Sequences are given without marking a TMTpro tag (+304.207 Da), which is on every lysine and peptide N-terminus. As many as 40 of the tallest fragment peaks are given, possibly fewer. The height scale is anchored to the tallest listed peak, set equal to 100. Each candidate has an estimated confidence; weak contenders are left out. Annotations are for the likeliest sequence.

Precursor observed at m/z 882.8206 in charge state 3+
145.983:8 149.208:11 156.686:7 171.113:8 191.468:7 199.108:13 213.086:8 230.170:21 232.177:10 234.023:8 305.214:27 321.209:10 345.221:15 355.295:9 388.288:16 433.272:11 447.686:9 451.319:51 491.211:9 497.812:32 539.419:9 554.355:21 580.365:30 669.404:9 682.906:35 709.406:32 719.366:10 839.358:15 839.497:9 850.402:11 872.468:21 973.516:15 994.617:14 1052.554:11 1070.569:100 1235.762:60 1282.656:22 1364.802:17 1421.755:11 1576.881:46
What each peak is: internal PT-CO (171.113); internal PT (199.108); internal PD (213.086); tag ion (305.214); b1 (433.272); y1 (451.319); internal PTYE (491.211); b3++ (497.812); b4++ (554.355); y2 (580.365); b6++ (682.906); y3 (709.406); y4 (872.468); y5 (973.516); b3 (994.617); y6-H2O (1052.554); y6 (1070.569); b5 (1235.762); y8 (1282.656); b6 (1364.802); b8 (1576.881)
Top hit: QKEIQEPDPTYEEK
Certainty: confident, 99%
PTMs: only the fixed ones; Molecular formula: C99[13C]21H191N21[15N]6O38; Calculated mass: 2645.4370 Da; Share of listed intensity explained: 74%; Cleavages seen: 11 of 13; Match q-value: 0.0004; Protein's organism: Mus musculus; Measured neutral mass: 2645.440 Da

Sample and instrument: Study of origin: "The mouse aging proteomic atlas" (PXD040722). Source organism: Mus musculus. The sample: strain: C57BL/6J; genotype: wild type; mixed in run: ages 6, 15, 24 and 30 months. The proteins underwent trypsin digestion. These spectra were measured on Orbitrap Fusion Lumos.